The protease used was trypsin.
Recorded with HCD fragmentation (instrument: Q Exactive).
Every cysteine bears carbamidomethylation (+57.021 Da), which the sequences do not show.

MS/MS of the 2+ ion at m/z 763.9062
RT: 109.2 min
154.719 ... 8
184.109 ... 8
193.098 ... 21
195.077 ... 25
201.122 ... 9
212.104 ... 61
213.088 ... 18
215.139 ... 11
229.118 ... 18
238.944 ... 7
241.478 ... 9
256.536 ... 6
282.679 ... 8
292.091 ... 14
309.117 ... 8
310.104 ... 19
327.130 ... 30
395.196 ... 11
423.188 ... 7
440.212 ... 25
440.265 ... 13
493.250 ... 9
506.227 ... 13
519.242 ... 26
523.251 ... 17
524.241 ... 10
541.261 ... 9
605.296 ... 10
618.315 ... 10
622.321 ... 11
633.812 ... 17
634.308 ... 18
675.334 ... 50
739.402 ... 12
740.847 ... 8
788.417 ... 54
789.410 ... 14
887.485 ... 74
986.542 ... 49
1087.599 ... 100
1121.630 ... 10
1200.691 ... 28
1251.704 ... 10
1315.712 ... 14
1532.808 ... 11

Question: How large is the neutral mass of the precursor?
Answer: 1525.798 Da [(m/z − 1.00728) × 2].

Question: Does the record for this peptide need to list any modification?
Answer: No.

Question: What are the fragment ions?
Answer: y4 = 519.242; y5 = 618.315; y6 = 675.334; y7 = 788.417; y8 = 887.485; y9 = 986.542; y10 = 1087.599; y11 = 1200.691; y12 = 1315.712; b2 = 212.104; b3 = 327.130; b4 = 440.212; b5 = 541.261; b7 = 739.402; b2-NH3 = 195.077; b3-H2O = 309.117; b3-NH3 = 310.104; b4-NH3 = 423.188; b5-H2O = 523.251; b5-NH3 = 524.241; b6-H2O = 622.321; a2 = 184.109; internal TV = 201.122; internal PD = 213.088; internal IT = 215.139; internal DI = 229.118

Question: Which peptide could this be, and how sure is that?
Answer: NPDITVVLGVNEEK
Chance of being right: 99%

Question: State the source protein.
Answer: Glyceraldehyde-3-phosphate dehydrogenase (gap, O67161), residues 125 to 138.